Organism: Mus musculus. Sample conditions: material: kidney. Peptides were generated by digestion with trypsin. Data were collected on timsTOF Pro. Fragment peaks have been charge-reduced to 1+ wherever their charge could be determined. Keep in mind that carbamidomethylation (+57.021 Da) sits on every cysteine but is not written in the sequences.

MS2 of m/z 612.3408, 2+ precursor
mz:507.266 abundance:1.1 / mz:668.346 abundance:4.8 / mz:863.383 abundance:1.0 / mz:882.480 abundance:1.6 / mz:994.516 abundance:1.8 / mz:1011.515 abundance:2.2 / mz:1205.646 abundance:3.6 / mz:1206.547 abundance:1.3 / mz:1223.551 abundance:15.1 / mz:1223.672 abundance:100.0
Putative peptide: LVEK(+86.04)HNEIR 40% or other 60%
Fragment assignments: 668.346 y5; 882.480 y6; 1011.515 y7; 1223.672 parent